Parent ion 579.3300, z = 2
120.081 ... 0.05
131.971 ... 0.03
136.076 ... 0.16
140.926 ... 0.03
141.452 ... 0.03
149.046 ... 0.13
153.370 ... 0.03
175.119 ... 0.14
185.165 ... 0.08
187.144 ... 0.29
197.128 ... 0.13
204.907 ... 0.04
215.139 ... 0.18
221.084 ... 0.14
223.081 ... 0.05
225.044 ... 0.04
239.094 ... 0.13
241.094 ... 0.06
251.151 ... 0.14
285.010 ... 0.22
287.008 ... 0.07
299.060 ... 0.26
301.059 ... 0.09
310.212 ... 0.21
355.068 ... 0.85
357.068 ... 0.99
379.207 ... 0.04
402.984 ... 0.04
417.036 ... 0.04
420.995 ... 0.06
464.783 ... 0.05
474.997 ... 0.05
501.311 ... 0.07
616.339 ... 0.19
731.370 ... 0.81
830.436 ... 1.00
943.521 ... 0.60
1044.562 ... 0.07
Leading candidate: LTIVDDVLNR (very high)
Modified residues: none; Theoretical neutral mass: 1156.6452 Da; Error: +0.2 ppm; Explained intensity: 49%; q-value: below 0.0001; Measured neutral mass: 1156.645 Da
Fragment assignments: 175.119 -> y1; 501.311 -> y4; 616.339 -> y5; 731.370 -> y6; 830.436 -> y7; 943.521 -> y8; 1044.562 -> y9; 215.139 -> b2; 197.128 -> b2-18; 310.212 -> b3-18; 187.144 -> a2

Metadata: Species listed for the study: Spodoptera frugiperda and Trichoplusia ni. Proteogenomic resource study building genome assemblies and gene predictions for the insect cell lines Sf21 (Spodoptera frugiperda) and High Five (Trichoplusia ni). Deep proteomes of each cell line were acquired to validate predicted genes; there is no experimental treatment. Recorded for this sample: strain: High Five; material: cells; extract: tryptic peptides, high pH reversed-phase prefractionated; method: MaxQuant Andromeda peak list, HCD FTMS. Digested with trypsin. Processing: isotope clusters collapsed and converted to charge 1; other peaks left as measured.